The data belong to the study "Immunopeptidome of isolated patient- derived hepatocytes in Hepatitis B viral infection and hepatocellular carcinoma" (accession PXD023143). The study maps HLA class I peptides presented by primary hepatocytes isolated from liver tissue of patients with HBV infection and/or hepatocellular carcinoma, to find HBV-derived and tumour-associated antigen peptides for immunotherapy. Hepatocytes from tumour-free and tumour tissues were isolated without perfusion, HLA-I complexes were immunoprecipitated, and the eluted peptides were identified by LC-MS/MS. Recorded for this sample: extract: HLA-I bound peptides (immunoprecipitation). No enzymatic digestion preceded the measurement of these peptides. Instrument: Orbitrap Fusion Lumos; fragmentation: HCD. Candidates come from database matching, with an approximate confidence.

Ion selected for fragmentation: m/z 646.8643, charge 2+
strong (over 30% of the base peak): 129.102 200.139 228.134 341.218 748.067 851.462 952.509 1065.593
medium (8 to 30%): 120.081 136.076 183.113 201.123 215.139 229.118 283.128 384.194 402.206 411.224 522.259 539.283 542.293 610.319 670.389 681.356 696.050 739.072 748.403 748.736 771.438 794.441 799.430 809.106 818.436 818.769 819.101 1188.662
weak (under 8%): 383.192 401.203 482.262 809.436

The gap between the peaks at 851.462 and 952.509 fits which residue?
The two peaks differ by 101.047; this matches threonine (T), residue mass 101.048.

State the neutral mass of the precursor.
1291.714 Da, which is the difference m/z − 1.00728 multiplied by 2.

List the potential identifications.
* NLITGLAAGAKTY [0.99]

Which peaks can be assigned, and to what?
mz,ion
136.076,immonium Y
200.139,a2
215.139,int(IT)
228.134,b2
283.128,y2
341.218,b3
411.224,y3
482.262,y4
522.259,y5-NH3
539.283,y5
610.319,y6
681.356,y7
794.441,y8
851.462,y9
952.509,y10
1065.593,y11

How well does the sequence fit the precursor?
Using the theoretical m/z of 646.8641, one obtains an error of +0.3 ppm.

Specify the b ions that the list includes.
b2 and b3.